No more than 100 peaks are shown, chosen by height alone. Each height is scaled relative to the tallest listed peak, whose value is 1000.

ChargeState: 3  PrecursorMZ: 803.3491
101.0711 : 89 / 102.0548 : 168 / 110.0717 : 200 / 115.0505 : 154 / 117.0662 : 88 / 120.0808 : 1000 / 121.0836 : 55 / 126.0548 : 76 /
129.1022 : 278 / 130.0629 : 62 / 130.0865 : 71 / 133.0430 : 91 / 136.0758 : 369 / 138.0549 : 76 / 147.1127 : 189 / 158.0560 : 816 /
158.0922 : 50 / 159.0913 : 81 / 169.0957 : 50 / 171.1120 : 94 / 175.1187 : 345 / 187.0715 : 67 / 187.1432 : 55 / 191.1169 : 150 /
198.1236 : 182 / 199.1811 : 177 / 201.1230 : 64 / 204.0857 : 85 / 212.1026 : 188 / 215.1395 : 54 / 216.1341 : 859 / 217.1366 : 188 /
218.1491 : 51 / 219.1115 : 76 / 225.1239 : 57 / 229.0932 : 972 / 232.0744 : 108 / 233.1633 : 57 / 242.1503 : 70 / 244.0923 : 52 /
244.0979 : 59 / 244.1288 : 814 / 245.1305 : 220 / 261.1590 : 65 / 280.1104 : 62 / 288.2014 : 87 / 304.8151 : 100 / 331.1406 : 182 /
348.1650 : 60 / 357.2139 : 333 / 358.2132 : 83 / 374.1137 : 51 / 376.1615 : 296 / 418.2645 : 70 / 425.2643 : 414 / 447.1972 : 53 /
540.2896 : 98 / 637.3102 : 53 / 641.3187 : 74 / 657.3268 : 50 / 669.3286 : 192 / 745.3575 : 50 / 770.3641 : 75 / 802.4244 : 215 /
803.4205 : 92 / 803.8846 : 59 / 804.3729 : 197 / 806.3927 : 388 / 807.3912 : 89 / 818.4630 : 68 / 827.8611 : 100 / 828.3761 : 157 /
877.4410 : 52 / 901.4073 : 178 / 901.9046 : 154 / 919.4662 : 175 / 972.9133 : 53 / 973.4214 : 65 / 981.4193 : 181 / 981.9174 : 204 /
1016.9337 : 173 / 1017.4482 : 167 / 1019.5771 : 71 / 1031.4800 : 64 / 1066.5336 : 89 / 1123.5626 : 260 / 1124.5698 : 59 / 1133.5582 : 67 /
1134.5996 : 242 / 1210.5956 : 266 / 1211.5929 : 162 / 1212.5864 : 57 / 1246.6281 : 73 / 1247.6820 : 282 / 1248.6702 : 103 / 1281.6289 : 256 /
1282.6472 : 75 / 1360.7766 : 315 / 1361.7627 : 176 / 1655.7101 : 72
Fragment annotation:
* 175.1187 = y(1)
* 288.2014 = y(2)
* 425.2643 = y(3)
* 540.2896 = y(4)
* 669.3286 = y(5)
* 806.3927 = y(6)
* 919.4662 = y(7)
* 1066.5336 = y(8)
* 1123.5626 = y(9)
* 1210.5956 = y(10)
* 1281.6289 = y(11)
* 641.3187 = y(11)++
* 770.3641 = y(13)++
* 827.8611 = y(14)++
* 901.4073 = y(15)++
* 981.4193 = y(16)++
* 1016.9337 = y(17)++
* 158.0560 = b(1)
* 229.0932 = b(2)
* 376.1615 = b(3)
* 447.1972 = b(4)
* 158.0922 = y(1)-NH3
* 972.9133 = y(16)-NH3++
* 130.0629 = a(1)
* 348.1650 = a(3)
* 191.1169 = internal AF-CO
* 219.1115 = internal AF
* 232.0744 = internal AC[Carbamidomethyl]
* 233.1633 = internal FI-CO
* 261.1590 = internal FI
* 102.0548 = E immonium
* 110.0717 = H immonium
* 120.0808 = F immonium
* 133.0430 = C(cam) immonium
* 121.0836 = F immonium isotope
* 807.3912 = y(6) isotope
* 901.9046 = y(15)++ isotope
* 973.4214 = y(16)-NH3++ isotope
* 981.9174 = y(16)++ isotope
* 1124.5698 = y(9) isotope
* 1211.5929 = y(10) isotope
* 1212.5864 = y(10) 2nd isotope
Suggested sequence: [Carbamyl]-NAFAC[Carbamidomethyl]FDEEASGFIHEDHLR [0.99]
Formula: C104H146N30O35S
Monoisotopic mass: 2407.0288 Da
Intensity explained: 50%
Bond coverage: 18 of 19
Protein: Myosin regulatory light polypeptide 9 (MYL9, P24844)
Protein's organism: Homo sapiens
Residues whose order the peaks leave open: none

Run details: Sample source (organism): Homo sapiens. Sample details: material: liver tissue; method: LC-MS/MS, Q Exactive HF. Digest: trypsin. The fragmentation method was HCD.